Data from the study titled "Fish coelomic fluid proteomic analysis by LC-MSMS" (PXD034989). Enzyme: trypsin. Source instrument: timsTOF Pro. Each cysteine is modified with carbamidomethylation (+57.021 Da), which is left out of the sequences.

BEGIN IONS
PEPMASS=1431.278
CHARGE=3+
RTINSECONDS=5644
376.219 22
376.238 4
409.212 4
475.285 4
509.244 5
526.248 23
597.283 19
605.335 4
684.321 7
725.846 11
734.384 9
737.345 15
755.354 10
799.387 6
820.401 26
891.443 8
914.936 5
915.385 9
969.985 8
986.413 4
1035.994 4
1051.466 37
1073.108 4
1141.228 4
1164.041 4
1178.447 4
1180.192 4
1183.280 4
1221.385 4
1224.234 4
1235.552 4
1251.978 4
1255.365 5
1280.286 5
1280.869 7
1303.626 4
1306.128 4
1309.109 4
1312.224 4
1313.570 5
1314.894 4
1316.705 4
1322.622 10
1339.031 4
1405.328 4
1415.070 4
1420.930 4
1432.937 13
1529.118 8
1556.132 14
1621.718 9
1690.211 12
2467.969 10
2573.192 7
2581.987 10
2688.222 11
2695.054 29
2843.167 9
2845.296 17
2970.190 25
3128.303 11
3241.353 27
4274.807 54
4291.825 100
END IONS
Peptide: [Gln->pyro-Glu]-QIETAASACCDEGASADCSKEELDLFQSAICASEEVTQK
Conf.: fairly high, 90%
Competing matches: none
Mods: cyclisation to pyroglutamate on the N-terminus | Formula: C173H275N47O72S4 | Intensity explained: 64% | Cleavages seen: 18 of 38 | Measured neutral mass: 4290.812 Da
Identified fragments:
ion	m/z
parent	4291.825
y9	1051.466
b25	2695.054
b30	3241.353
y7	820.401
b27	2970.190
b5	526.248
y3	376.219
b6	597.283
y25	2845.296
b8-H2O	737.345
b29-NH3++	1556.132
y13++	725.846
b29	3128.303
b24	2581.987
y12	1322.622
b8	755.354
b9	915.385
y8	891.443
y17++	969.985
b28++	1529.118
b7	684.321
y14++	799.387
b25-H2O++	1339.031
y4	475.285